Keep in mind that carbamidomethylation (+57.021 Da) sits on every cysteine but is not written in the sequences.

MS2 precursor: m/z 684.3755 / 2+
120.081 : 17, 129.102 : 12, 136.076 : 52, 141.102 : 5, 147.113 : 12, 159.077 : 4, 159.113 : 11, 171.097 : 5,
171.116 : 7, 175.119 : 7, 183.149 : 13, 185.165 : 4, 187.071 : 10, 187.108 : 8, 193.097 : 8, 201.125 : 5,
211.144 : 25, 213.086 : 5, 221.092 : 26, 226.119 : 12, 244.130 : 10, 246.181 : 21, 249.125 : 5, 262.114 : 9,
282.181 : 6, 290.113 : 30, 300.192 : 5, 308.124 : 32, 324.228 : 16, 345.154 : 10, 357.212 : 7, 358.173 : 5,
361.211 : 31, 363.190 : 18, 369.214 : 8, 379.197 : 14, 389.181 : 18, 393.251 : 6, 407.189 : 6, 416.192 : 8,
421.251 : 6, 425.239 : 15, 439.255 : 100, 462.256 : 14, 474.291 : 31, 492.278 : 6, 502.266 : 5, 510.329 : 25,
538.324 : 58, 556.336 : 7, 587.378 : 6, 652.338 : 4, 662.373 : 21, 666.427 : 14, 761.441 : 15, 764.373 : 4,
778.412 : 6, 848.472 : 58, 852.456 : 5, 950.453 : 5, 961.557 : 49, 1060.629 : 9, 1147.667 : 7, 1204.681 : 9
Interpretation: YGSVLSVSIVTDK
Match confidence: very strong, 99%
Modified residues: none | Explained intensity: 47% | Bond coverage: 10 of 12 | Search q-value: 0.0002 | Protein: RRM domain-containing protein (PSYICH_LOCUS10035, A0A9P0D0J8) | Position in protein: 136-148 | Species: Psylliodes chrysocephalus | Precursor neutral mass: 1366.736 Da | Residues whose order the peaks leave open: S8-I9, T11-D12
Assigned peaks: y8+ 848.472; imm(Y) 136.076; y9+ 961.557; b3+ 308.124; b3-H2O+ 290.113; b2+ 221.092; y6+ 662.373; b4-H2O+ 389.181; y3+ 363.190; y7+ 761.441; a4+ 379.197; y4+ 462.256; y1+ 147.113; y1-H2O+ 129.102; int SV-CO 159.113; y2-H2O+ 244.130; y12+ 1204.681; y10+ 1060.629; a2+ 193.097; int SV 187.108; y11+ 1147.667; int GSVL 357.212; int SVL-H2O 282.181; b4+ 407.189; int SVL 300.192; b5-H2O+ 502.266; int LS 201.125

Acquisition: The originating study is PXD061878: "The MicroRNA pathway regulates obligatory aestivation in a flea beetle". The material is from Psylliodes chrysocephalus. Experimental condition: material: whole body, adult females (pool of 4). Protease for the digest: trypsin. Acquired on Q Exactive with HCD.